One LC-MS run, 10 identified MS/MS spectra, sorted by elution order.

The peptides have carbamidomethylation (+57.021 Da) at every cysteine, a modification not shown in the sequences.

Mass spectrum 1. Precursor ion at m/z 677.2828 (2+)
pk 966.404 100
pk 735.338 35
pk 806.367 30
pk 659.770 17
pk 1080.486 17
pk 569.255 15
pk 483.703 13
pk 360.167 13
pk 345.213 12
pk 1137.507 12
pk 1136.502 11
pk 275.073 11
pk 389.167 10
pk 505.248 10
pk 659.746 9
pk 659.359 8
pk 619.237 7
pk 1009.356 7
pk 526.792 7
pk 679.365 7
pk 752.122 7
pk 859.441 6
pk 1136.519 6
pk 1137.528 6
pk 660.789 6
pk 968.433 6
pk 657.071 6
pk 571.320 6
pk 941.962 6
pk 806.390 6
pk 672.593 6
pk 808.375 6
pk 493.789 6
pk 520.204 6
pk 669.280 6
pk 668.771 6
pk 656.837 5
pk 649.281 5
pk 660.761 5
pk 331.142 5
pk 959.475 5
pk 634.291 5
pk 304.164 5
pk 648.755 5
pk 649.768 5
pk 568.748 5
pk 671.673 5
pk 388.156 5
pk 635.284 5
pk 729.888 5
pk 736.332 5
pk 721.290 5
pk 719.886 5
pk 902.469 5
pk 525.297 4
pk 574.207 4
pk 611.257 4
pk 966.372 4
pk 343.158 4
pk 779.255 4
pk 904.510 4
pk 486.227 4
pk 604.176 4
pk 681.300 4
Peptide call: GCGICATECPTK
Confidence: confident, 99%
Identified fragments: {"345.213": "y3", "505.248": "y4", "634.291": "y5", "735.338": "y6", "806.367": "y7", "966.404": "y8", "483.703": "y8++", "1136.502": "y10", "568.748": "y10++", "619.237": "b6", "1009.356": "b9", "668.771": "precursor-NH3++", "331.142": "CGI internal", "1137.507": "y10 isotope"}

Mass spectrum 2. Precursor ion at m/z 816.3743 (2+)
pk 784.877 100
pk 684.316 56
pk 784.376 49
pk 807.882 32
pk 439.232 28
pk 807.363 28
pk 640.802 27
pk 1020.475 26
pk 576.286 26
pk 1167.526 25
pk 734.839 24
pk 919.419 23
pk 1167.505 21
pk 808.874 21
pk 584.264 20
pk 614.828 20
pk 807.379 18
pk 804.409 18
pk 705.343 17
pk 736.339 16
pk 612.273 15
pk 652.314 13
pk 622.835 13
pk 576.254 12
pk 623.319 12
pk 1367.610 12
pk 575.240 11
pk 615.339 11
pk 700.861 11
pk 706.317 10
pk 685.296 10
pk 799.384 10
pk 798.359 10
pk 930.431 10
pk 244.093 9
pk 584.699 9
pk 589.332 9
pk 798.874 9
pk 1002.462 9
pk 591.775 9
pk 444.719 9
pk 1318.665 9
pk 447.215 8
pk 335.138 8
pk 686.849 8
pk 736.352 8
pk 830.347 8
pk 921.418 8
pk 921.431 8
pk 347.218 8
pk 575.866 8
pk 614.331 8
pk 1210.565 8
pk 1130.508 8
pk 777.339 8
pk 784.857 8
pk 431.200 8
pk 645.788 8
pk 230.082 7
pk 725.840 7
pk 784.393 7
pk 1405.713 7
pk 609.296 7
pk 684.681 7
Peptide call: YTSIM(ox)TDVEHYTR
Confidence: confident, 99%
Identified fragments: {"439.232": "y3", "576.286": "y4", "705.343": "y5", "804.409": "y6", "919.419": "y7", "1020.475": "y8", "1167.505": "y9", "584.264": "y9++", "640.802": "y10++", "1367.610": "y11", "684.316": "y11++", "734.839": "y12++", "612.273": "b5", "1002.462": "y8-H2O", "652.314": "y11-CH4SO++", "725.840": "y12-H2O++", "784.376": "precursor-CH4SO++", "807.363": "precursor-H2O++"}

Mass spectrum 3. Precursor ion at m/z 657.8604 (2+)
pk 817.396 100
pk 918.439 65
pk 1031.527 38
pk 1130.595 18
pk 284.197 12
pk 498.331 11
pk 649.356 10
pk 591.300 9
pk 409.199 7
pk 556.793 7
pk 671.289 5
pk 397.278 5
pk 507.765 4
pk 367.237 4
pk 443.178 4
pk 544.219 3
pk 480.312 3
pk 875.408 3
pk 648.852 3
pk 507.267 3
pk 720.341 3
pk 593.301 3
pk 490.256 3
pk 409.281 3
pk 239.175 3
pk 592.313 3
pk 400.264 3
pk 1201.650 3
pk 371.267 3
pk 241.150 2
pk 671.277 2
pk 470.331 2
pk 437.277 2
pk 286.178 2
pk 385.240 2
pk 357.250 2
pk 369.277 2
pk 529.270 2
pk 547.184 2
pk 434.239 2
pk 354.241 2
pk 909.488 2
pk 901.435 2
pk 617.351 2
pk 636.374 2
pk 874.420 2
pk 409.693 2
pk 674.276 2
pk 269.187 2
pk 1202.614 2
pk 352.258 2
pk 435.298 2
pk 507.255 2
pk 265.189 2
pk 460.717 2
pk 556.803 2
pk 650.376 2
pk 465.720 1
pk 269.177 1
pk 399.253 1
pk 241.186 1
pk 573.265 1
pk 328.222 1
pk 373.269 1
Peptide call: LAVLTPETDIDK
Confidence: confident, 99%
Identified fragments: {"490.256": "y4", "591.300": "y5", "720.341": "y6", "817.396": "y7", "409.199": "y7++", "918.439": "y8", "1031.527": "y9", "1130.595": "y10", "1201.650": "y11", "284.197": "b3", "397.278": "b4", "498.331": "b5", "507.255": "y9-H2O++", "556.793": "y10-H2O++", "592.313": "y11-H2O++", "480.312": "b5-H2O", "470.331": "a5", "648.852": "precursor-H2O++", "649.356": "precursor-NH3++", "443.178": "PETD internal", "671.289": "PETDID internal"}

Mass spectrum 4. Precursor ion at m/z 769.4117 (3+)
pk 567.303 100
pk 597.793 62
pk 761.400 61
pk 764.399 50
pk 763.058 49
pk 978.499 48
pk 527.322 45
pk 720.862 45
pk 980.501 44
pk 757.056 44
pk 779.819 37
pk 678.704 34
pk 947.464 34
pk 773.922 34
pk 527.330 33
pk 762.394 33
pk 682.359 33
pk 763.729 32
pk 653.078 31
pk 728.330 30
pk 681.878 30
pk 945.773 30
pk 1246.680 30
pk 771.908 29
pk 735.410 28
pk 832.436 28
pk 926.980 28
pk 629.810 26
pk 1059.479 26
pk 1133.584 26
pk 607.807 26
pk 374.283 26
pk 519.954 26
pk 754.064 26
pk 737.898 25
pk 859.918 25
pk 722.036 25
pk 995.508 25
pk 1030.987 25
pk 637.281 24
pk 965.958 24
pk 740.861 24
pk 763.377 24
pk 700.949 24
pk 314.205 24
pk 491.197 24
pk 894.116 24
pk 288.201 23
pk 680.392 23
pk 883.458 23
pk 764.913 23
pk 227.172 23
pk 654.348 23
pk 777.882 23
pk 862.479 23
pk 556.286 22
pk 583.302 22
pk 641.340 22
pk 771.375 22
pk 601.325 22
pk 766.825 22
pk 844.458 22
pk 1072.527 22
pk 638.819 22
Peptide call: GITNLHVPSDVIIDASM(ox)PAAIR
Confidence: probable, 90%
Identified fragments: {"288.201": "y2", "527.330": "y5", "761.400": "y7", "832.436": "y8", "947.464": "y9", "735.410": "b7", "1133.584": "b11", "567.303": "b11++", "1246.680": "b12", "680.392": "b13++", "737.898": "b14++", "883.458": "y9-CH4SO", "777.882": "y15-NH3++", "764.399": "b15-H2O++", "764.913": "b15-NH3++", "763.729": "precursor-NH3+++"}

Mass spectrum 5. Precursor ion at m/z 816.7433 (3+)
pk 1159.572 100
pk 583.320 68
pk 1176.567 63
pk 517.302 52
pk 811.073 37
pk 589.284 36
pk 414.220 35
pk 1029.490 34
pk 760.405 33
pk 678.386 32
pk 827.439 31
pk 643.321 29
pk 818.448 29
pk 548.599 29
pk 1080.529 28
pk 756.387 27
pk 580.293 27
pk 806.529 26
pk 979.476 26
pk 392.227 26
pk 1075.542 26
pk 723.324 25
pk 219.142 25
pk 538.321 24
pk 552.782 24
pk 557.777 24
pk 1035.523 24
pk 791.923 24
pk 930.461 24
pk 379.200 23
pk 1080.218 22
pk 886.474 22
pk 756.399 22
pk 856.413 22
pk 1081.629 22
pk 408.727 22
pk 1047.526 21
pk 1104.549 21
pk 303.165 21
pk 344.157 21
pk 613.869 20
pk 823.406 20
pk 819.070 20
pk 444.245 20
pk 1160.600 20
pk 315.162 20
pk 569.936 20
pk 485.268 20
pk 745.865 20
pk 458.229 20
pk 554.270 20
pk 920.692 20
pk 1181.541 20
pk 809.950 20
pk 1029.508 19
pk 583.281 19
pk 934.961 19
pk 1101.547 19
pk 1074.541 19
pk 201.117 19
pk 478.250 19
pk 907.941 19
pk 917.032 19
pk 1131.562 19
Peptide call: VRGDAGSIASDFLGDTAHSVIMTK
Confidence: probable, 90%
Identified fragments: {"379.200": "y3", "678.386": "y6", "886.474": "y8", "1159.572": "y11", "580.293": "y11++", "643.321": "b7", "756.399": "b8", "827.439": "b9", "414.220": "b9++", "1029.490": "b11", "1176.567": "b12", "1035.523": "b21++", "485.268": "y9-H2O++", "811.073": "precursor-NH3+++"}

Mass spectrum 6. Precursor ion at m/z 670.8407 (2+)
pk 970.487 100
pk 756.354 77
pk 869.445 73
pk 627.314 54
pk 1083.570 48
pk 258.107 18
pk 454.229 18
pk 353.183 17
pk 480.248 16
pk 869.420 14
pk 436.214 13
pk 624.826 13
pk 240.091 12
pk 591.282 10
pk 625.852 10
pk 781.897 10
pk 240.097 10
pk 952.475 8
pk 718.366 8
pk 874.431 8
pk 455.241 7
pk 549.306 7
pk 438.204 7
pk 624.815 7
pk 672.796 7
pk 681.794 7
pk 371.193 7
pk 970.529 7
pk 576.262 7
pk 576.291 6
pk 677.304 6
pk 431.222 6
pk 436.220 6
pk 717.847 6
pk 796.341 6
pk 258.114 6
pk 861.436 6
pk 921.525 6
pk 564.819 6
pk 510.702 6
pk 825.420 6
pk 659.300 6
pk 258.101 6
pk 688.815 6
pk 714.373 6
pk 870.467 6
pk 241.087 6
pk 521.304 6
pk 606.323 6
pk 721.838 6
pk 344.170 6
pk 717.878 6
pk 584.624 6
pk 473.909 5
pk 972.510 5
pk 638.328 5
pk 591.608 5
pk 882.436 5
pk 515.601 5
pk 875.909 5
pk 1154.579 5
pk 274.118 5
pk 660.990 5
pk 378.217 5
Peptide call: EQITLEFADFK
Confidence: confident, 99%
Identified fragments: {"480.248": "y4", "627.314": "y5", "756.354": "y6", "869.445": "y7", "970.487": "y8", "1083.570": "y9", "606.323": "y10++", "258.107": "b2", "371.193": "b3", "714.373": "b6", "861.436": "b7", "952.475": "y8-H2O", "240.097": "b2-H2O", "353.183": "b3-H2O", "454.229": "b4-H2O"}

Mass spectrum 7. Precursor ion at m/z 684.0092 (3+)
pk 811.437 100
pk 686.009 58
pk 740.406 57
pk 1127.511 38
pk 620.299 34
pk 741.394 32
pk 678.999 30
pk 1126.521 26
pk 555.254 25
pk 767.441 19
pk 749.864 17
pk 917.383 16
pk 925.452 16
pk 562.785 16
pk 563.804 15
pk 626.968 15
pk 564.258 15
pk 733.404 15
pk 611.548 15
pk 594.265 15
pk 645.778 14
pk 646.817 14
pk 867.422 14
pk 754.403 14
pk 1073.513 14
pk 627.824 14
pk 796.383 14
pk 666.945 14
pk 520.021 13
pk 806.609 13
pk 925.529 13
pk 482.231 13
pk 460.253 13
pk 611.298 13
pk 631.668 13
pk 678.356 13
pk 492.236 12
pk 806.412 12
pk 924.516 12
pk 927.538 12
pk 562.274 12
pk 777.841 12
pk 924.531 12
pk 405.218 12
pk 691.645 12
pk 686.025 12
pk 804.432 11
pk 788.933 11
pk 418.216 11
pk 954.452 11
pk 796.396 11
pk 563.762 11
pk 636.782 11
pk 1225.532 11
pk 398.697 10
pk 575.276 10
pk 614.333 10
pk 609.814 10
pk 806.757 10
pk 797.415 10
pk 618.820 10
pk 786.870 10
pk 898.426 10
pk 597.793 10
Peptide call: AASSHTGALAGSDIAFDLAFK
Confidence: probable, 90%
Identified fragments: {"740.406": "y6", "811.437": "y7", "924.516": "y8", "627.824": "y12++", "555.254": "b6", "796.396": "b9", "398.697": "b9++", "867.422": "b10", "1126.521": "b13", "563.762": "b13++", "620.299": "b14++", "786.870": "b17++", "618.820": "y12-H2O++", "594.265": "b7-H2O", "611.298": "b14-H2O++", "646.817": "b15-H2O++"}

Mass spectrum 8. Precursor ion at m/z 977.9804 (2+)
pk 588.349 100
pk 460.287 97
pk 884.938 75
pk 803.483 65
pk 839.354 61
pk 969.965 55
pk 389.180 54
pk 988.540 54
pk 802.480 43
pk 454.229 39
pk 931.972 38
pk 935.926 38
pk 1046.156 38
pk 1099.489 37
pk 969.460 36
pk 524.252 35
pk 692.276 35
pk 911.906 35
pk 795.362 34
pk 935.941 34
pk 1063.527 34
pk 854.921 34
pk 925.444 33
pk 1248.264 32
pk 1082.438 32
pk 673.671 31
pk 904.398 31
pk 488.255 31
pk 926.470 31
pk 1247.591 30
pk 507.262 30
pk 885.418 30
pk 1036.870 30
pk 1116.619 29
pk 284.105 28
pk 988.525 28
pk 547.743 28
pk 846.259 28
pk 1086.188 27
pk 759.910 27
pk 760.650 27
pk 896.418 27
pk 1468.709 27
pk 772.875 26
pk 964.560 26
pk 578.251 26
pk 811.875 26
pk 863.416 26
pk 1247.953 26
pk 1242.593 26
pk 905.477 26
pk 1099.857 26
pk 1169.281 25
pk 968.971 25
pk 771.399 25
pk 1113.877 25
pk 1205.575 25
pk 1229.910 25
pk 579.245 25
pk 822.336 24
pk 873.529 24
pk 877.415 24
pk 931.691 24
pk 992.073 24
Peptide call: SVFDENFQDATLQLTAR
Confidence: confident, 99%
Identified fragments: {"460.287": "y4", "588.349": "y5", "802.480": "y7", "873.529": "y8", "988.540": "y9", "1116.619": "y10", "884.938": "y15++", "578.251": "b5", "692.276": "b6", "839.354": "b7", "1082.438": "b9", "925.444": "y16-H2O++", "822.336": "b7-NH3", "968.971": "precursor-H2O++", "969.460": "precursor-NH3++", "969.965": "precursor-NH3++ isotope"}

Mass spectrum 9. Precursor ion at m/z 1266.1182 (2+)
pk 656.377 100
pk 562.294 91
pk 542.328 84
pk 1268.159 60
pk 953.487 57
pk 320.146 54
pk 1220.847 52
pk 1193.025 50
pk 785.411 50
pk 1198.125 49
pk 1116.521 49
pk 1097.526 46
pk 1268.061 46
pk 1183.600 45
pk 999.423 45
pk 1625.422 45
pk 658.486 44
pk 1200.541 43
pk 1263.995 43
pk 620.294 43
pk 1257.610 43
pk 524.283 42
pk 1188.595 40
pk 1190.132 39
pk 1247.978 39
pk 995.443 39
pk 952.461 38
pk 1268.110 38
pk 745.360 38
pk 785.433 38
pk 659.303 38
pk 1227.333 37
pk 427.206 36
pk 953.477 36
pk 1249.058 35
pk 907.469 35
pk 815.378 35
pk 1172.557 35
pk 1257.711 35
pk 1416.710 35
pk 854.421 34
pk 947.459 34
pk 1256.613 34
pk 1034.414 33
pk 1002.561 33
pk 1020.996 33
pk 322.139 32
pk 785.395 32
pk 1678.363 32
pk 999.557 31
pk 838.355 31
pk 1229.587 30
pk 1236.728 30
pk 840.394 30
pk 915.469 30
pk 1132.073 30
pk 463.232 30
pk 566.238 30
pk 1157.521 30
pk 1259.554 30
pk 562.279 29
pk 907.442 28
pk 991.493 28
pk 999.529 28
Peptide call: VYDALNYLYNSSETIENPNLAK
Confidence: probable, 90%
Identified fragments: {"542.328": "y5", "656.377": "y6", "785.411": "y7", "999.557": "y9", "1416.710": "y13", "562.294": "b5", "952.461": "b8", "1229.587": "b10", "659.303": "b6-NH3", "1097.526": "b9-H2O", "1257.610": "precursor-NH3++"}

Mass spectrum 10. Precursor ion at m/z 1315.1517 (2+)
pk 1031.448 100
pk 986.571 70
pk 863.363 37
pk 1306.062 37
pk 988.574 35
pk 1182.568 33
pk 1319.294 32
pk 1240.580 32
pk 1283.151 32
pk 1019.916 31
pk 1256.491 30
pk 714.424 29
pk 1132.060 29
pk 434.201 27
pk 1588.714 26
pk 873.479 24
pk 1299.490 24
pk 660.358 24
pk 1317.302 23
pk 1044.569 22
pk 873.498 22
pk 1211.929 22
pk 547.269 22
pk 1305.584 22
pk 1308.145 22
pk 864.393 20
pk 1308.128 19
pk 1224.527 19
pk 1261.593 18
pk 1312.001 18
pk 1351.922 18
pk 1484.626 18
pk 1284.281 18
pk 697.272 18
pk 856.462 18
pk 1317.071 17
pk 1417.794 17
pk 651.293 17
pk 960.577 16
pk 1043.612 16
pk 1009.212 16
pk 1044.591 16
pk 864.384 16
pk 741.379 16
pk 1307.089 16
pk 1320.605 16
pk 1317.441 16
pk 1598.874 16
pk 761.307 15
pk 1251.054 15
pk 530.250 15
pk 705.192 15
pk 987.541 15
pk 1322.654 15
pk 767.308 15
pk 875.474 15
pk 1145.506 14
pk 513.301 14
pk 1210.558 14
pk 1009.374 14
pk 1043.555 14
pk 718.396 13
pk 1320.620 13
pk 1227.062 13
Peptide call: FTANIINVIGPETDIPAPDM(ox)NTGGR
Confidence: probable, 90%
Identified fragments: {"651.293": "y6", "863.363": "y8", "1031.448": "y10", "434.201": "b4", "873.479": "b8", "986.571": "b9", "1598.874": "b15", "1182.568": "y23-NH3++", "856.462": "b8-NH3", "1283.151": "precursor-CH4SO++"}

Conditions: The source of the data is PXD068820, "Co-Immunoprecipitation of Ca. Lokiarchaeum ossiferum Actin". Biological source: Candidatus Lokiarchaeum ossiferum. Sample details: material: formaldehyde-crosslinked cell lysate; treatment: anti-Lokiactin antibody pull-down; extract: immunoprecipitation, on-bead digest. Cleavage enzyme: trypsin. MS used: timsTOF HT.